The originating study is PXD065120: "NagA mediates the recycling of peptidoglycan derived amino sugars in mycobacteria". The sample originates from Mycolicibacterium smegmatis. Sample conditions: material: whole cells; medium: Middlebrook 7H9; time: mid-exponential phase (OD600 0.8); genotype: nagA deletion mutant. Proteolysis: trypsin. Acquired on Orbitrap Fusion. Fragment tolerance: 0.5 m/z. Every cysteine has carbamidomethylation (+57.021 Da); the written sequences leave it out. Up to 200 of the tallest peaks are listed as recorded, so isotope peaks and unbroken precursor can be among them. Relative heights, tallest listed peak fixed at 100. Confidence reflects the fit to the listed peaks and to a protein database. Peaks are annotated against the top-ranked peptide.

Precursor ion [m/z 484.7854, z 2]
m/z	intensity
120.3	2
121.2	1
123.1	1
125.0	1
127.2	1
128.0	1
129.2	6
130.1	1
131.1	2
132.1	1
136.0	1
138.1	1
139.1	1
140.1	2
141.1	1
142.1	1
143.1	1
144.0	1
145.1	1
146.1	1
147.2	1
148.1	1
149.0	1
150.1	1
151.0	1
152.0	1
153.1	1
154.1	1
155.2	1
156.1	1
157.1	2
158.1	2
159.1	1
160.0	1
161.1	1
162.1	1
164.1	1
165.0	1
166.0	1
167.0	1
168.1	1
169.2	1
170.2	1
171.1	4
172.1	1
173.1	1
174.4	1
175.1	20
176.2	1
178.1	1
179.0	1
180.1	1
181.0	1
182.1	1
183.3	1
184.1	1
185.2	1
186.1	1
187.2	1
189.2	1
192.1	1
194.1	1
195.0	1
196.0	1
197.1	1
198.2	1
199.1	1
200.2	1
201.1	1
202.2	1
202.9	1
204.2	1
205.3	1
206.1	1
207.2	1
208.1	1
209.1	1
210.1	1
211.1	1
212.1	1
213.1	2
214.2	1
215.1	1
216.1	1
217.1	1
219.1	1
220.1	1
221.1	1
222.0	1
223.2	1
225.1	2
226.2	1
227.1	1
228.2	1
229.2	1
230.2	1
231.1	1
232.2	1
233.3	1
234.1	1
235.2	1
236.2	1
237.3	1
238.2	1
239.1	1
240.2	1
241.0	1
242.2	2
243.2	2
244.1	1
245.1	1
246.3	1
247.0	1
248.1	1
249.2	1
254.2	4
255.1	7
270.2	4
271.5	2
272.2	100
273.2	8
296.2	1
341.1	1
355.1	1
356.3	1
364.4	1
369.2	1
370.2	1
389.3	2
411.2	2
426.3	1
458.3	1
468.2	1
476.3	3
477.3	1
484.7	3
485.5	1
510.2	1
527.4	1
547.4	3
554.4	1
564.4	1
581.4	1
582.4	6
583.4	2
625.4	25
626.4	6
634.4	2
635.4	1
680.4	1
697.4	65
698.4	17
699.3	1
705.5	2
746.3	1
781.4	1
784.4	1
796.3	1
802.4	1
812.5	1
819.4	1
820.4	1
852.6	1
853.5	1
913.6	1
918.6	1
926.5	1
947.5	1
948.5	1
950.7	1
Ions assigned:
* 171.1 = b2
* 175.1 = y1
* 242.2 = a3
* 254.2 = y2-H2O
* 255.1 = y2-NH3
* 270.2 = b3
* 272.2 = y2
* 697.4 = b7
* 698.4 = b7 isotope
Candidate peptides: {"VAVVGRDPR": "99%"}
Theoretical neutral mass: 967.5563 Da
Explained intensity: 61%
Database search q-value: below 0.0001
Taxon: Mycolicibacterium smegmatis
Neutral mass: 967.556 Da
Order taken from the database: V1-A2, V4-D7